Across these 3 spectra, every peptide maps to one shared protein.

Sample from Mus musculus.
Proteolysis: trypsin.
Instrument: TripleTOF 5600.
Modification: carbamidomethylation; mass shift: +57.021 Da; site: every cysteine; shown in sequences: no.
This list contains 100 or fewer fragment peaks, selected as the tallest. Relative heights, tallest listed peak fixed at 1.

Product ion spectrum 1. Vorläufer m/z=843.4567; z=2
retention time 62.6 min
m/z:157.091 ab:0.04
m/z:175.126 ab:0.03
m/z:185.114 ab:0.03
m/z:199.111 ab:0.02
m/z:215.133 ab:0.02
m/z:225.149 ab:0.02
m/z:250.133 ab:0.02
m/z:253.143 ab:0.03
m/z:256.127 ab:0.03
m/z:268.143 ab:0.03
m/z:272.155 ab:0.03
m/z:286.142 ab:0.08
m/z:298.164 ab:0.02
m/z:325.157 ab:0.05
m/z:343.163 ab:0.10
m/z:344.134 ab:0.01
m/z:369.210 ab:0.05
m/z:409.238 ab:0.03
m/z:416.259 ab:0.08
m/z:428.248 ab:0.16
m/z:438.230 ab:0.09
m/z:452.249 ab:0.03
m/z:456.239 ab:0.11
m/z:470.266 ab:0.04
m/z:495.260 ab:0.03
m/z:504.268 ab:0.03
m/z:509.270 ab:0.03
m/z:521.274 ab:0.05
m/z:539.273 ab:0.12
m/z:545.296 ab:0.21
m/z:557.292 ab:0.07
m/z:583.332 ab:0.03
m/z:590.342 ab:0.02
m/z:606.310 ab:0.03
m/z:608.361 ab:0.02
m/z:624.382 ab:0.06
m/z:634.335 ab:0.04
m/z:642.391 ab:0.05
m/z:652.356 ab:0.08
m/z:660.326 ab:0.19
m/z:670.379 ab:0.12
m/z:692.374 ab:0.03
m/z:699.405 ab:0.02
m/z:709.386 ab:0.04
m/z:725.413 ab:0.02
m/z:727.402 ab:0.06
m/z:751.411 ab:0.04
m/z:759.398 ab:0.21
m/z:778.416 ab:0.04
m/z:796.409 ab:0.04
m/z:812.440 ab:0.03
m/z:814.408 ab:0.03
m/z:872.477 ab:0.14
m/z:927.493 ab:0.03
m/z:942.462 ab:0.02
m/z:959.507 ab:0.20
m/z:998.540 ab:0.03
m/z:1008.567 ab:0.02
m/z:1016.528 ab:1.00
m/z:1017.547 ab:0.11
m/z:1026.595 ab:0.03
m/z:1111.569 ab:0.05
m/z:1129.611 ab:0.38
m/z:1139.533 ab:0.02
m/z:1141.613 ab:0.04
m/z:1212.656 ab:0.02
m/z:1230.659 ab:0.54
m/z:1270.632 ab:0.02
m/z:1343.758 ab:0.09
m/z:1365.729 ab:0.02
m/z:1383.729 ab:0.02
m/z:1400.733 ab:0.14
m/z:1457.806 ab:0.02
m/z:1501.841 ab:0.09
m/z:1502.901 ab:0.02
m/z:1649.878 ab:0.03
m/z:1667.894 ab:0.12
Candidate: SPTGLTLGSLVDEIQR (0.99)
Peak labels: 256.127 [PTG internal], 286.142 [b3], 325.157 [b4-18], 343.163 [b4], 369.210 [PTGL internal], 416.259 [y3], 428.248 [a5], 438.230 [b5-18], 456.239 [b5], 539.273 [b6-18], 545.296 [y4], 557.292 [b6], 652.356 [b7-18], 660.326 [y5], 670.379 [b7], 692.374 [y13-17(2+)], 699.405 [a8], 709.386 [b8-18], 727.402 [b8], 751.411 [y14(2+)], 759.398 [y6], 796.409 [b9-18], 872.477 [y7], 959.507 [y8], 998.540 [y9-18], 1008.567 [b11-18], 1016.528 [y9], 1026.595 [b11], 1129.611 [y10], 1141.613 [b12], 1212.656 [y11-18], 1230.659 [y11], 1270.632 [b13], 1343.758 [y12], 1365.729 [b14-18], 1383.729 [b14], 1501.841 [y14]

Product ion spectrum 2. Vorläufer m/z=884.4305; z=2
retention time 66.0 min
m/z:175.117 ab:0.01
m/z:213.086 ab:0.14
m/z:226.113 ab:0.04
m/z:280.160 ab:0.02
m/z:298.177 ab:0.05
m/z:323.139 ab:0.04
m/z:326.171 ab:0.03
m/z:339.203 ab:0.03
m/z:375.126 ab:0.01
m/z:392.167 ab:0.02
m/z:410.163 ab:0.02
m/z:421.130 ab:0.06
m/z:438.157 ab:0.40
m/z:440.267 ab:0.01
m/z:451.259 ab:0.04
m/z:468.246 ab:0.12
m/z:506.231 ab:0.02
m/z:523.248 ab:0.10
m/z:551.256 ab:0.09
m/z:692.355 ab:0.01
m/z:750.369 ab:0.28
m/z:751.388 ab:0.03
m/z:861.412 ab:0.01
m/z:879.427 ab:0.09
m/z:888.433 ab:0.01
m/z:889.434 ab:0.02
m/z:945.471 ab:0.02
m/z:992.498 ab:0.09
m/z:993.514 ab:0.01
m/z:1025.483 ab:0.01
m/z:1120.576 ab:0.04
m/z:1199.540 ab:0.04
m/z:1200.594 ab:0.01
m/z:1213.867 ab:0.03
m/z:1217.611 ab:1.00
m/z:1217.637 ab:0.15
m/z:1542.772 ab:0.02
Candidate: [Gln->pyro-Glu]-QNPDIPQLEPSDYLR (0.99)
Peak labels: 175.117 [y1], 213.086 [PD internal], 323.139 [b3], 326.171 [PDI internal], 339.203 [IPQ internal], 410.163 [a4], 421.130 [b4-17], 438.157 [b4], 451.259 [y3], 468.246 [PQLE internal], 523.248 [a5], 551.256 [b5], 750.369 [y6], 861.412 [y7-18], 879.427 [y7], 889.434 [b8], 992.498 [y8], 1120.576 [y9], 1200.594 [y10-17], 1217.611 [y10], 1542.772 [y13]

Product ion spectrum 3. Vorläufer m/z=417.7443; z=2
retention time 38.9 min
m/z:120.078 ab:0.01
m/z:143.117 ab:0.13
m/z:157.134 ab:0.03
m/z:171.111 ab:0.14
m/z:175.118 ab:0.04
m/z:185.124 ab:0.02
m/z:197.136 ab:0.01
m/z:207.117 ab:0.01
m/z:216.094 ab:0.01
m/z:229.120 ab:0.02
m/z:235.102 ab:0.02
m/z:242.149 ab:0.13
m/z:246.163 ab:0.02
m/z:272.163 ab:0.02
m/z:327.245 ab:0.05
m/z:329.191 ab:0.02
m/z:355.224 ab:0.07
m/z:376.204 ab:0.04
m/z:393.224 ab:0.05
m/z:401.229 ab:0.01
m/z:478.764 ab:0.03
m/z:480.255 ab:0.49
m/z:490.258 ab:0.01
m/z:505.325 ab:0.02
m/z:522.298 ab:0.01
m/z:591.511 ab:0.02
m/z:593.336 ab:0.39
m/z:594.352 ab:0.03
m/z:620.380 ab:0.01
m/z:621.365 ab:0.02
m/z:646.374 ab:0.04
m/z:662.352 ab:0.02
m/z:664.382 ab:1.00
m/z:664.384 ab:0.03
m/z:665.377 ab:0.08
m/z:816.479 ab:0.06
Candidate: GIAISFAR (0.99)
Peak labels: 120.078 [F immonium], 143.117 [a2], 171.111 [b2], 175.118 [y1], 242.149 [b3], 393.224 [y3], 480.255 [y4], 593.336 [y5], 646.374 [y6-18], 664.382 [y6]

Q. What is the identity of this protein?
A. Peroxisomal bifunctional enzyme (Ehhadh, Q9DBM2).

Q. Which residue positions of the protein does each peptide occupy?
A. SPTGLTLGSLVDEIQR (68-83), GIAISFAR (309-316), QNPDIPQLEPSDYLR (680-694).

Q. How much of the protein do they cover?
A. 39 of 718 amino acid residues (5%).